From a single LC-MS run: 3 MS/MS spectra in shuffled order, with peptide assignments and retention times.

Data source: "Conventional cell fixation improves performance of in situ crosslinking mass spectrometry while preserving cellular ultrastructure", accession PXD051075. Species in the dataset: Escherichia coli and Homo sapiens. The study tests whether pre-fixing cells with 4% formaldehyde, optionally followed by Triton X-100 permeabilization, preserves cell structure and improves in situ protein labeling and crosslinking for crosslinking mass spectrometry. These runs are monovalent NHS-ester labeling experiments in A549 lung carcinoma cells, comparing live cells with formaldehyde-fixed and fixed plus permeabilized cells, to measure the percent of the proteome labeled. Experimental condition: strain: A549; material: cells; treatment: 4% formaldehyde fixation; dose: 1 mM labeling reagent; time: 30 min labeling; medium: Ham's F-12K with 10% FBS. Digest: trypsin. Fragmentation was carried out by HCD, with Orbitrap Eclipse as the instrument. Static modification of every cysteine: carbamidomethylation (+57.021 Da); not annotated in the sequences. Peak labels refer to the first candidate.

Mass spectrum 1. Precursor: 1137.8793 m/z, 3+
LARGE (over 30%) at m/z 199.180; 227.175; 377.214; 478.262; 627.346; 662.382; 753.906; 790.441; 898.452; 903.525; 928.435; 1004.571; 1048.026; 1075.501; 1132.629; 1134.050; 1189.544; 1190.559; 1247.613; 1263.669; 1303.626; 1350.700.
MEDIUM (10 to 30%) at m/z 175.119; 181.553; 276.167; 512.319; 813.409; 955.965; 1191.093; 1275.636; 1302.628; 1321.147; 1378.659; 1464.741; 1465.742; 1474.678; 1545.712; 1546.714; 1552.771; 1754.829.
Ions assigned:
175.119 → y1
276.167 → y2
377.214 → y3
478.262 → y4
662.382 → y5
790.441 → y6
903.525 → y7
1004.571 → y8
1132.629 → y9
1263.669 → y10
1350.700 → y11
1464.741 → y12
512.319 → b4
627.346 → b5
813.409 → b7
928.435 → b8
1075.501 → b9
1189.544 → b10
1302.628 → b11
1474.678 → b13
1545.712 → b14
199.180 → LL-CO internal
227.175 → LL internal
1303.626 → b11 iso1
1465.742 → y12 iso1
1546.714 → b14 iso1
Proposed sequence: RLLEDGEDFNLGDALDSSNSMQTIQK(prop)TTTR
How sure: 90%
RT (min): 156.4

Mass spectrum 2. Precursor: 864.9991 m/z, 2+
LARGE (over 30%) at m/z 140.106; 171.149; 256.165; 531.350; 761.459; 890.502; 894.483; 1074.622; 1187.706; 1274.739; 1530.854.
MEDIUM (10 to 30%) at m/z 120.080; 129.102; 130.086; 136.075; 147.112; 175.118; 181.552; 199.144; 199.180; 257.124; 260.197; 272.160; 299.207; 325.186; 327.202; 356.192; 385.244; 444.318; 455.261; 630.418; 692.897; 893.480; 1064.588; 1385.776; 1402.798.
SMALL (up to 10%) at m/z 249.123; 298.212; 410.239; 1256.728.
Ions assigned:
147.112 → y1
260.197 → y2
444.318 → y3
531.350 → y4
630.418 → y5
761.459 → y6
890.502 → y7
1074.622 → y8
1187.706 → y9
1274.739 → y10
1402.798 → y11
1530.854 → y13
199.144 → b2
256.165 → b3
327.202 → b4
455.261 → b5
129.102 → y1-H2O
130.086 → y1-NH3
1256.728 → y10-H2O
1385.776 → y11-NH3
692.897 → y11-H2O(2+)
171.149 → a2
299.207 → a4
257.124 → GAQ internal
272.160 → SK(prop) internal
298.212 → LK(prop) internal
356.192 → VGAQ internal
385.244 → SLK(prop) internal
Proposed sequence: VVGAQSLK(prop)EMVSK(prop)LK
How sure: 90%
RT (min): 166.6

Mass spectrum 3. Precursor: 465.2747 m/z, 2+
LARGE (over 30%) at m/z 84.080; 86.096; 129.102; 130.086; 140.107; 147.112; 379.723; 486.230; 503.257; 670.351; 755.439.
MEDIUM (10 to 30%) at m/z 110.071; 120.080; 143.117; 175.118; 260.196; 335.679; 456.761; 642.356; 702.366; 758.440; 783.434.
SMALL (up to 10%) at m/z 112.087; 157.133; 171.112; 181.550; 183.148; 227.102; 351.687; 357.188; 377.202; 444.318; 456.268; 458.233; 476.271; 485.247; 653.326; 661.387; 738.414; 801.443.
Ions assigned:
147.112 → y1
260.196 → y2
444.318 → y3
357.188 → b3
486.230 → b4
670.351 → b5
335.679 → b5(2+)
783.434 → b6
129.102 → y1-H2O
130.086 → y1-NH3
653.326 → b5-NH3
458.233 → a4
642.356 → a5
755.439 → a6
456.268 → precursor-H2O(2+)
456.761 → precursor-NH3(2+)
84.080 → immonium K-NH3
86.096 → immonium L/I
112.087 → immonium R-NH3
Proposed sequence: RAEEK(prop)IK
How sure: 90%
RT (min): 10.6